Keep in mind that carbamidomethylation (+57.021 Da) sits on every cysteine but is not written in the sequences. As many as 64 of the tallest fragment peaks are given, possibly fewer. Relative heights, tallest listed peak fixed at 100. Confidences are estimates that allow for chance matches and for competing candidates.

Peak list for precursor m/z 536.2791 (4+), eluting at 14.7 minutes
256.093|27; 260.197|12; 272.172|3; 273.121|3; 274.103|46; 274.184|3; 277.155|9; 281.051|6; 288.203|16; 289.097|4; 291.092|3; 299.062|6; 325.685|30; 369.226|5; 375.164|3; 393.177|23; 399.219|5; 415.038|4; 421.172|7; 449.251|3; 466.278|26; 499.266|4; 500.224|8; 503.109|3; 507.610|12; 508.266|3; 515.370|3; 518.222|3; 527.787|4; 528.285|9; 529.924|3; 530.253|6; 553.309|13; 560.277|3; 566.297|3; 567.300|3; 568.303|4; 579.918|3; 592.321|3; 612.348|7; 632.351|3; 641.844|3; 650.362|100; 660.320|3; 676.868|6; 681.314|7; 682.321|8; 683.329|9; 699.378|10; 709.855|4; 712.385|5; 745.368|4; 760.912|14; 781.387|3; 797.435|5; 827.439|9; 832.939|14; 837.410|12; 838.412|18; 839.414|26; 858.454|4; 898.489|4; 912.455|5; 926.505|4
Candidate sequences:
  TQTFGSPAEAQKEHDKLVR: 0.90
Modifications: none
Calculated monoisotopic mass: 2141.0865 Da
Matched intensity: 11%
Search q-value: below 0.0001
Species: Myxococcus xanthus
Measured neutral mass: 2141.087 Da
Order not shown by the fragments: T1-F4, G5-S6, A10-D15, K16-L17, V18-R19
What each peak is: 832.939: y15++; 760.912: y13++; 507.610: y13+++; 612.348: y10++; 676.868: y11++; 712.385: y12++; 518.222: b5-NH3; 515.370: y4; 274.184: y2
Probably co-isolated: ASDFPSPPPR [z=2] - 272.172: y2; 274.103: b3; 369.226: y3; 421.172: b4; 466.278: y4; 553.309: y5; 650.362: y6; 797.435: y7; 912.455: y8

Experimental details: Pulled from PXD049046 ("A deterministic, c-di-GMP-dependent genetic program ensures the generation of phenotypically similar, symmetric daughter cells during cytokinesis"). The sample comes from Myxococcus xanthus. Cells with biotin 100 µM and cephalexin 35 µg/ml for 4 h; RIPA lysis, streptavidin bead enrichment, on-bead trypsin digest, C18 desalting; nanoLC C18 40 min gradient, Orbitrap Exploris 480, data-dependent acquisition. Sample details: material: cells; treatment: biotin 100 µM and cephalexin 35 µg/ml; time: 4 h; medium: 1% CTT liquid medium; extract: streptavidin enrichment of biotinylated proteins, on-bead tryptic digest. The peptides result from digestion with trypsin. Setup: Orbitrap Exploris 480, HCD.